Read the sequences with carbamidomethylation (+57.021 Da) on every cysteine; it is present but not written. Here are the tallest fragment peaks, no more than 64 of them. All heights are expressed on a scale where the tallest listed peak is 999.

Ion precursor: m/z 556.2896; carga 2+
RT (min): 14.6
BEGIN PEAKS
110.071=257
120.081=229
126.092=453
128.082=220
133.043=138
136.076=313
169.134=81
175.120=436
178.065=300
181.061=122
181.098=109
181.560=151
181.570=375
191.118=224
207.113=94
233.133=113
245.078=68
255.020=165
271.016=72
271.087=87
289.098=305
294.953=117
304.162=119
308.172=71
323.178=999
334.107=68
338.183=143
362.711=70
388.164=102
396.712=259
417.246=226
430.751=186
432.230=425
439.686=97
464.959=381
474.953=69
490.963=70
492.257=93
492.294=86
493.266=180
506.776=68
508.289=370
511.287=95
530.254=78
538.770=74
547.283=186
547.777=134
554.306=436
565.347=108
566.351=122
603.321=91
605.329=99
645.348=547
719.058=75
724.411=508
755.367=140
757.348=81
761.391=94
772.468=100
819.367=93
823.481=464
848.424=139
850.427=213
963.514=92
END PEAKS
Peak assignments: [(175.12, "y1"), (304.16, "y2"), (417.25, "y3"), (554.31, "y4"), (724.41, "y5"), (362.71, "y5²⁺"), (823.48, "y6"), (289.10, "b2"), (388.16, "b3"), (271.09, "b2-H2O"), (133.04, "a1"), (547.28, "precursor-H2O²⁺"), (547.78, "precursor-NH3²⁺"), (110.07, "immonium H"), (126.09, "immonium K(ac)-NH3")]
Candidates, best first:
- CQVK(+42.01)HLER (0.99)
Modifications: acetylation on K4 | Theoretical neutral mass: 1110.5604 Da | Error: +3.8 ppm | Explained intensity: 31% | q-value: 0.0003 | Source protein: Nucleolar GTP-binding protein 2 (NOG2, P53742) | Species: Saccharomyces cerevisiae | Observed mass: 1110.565 Da

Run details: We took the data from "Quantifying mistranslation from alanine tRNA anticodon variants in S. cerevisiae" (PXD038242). The sample comes from Saccharomyces cerevisiae. Experimental condition: material: cells; medium: medium lacking leucine and uracil. Cleavage enzyme: trypsin. Instrument used: Orbitrap Eclipse. Fragmentation used: HCD.